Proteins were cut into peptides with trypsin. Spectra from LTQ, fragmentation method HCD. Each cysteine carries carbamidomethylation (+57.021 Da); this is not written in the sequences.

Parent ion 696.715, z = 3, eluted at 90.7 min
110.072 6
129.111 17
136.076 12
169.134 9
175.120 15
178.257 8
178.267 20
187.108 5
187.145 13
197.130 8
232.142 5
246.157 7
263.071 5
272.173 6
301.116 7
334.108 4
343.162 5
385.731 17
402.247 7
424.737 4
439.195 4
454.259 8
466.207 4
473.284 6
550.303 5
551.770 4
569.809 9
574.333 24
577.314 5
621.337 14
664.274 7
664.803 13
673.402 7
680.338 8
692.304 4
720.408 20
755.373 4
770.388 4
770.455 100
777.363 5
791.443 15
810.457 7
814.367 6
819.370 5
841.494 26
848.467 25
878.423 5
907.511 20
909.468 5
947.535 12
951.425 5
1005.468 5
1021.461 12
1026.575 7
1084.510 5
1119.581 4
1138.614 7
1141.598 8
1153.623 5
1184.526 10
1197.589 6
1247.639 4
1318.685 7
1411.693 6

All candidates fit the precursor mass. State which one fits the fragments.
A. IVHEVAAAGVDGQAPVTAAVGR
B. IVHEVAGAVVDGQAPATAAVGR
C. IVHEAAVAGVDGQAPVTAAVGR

Choice C (IVHEAAVAGVDGQAPVTAAVGR). Matched b and y ions: 19 for A, 5 for B and 21 for C.

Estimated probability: 0.99
Explained peaks: {"110.072": "imm(H)", "169.134": "internal-PV-CO", "175.120": "y1", "197.130": "internal-PV", "232.142": "y2", "301.116": "internal-DGQ", "343.162": "internal-AGVD", "385.731": "y8(2+)", "402.247": "y4", "424.737": "b9(2+)", "473.284": "y5", "550.303": "b5", "574.333": "y6", "621.337": "b6", "673.402": "y7", "720.408": "b7", "770.455": "y8", "791.443": "b8", "841.494": "y9", "848.467": "b9", "947.535": "b10", "1026.575": "y11", "1119.581": "b12", "1141.598": "y12", "1247.639": "b13", "1318.685": "b14"}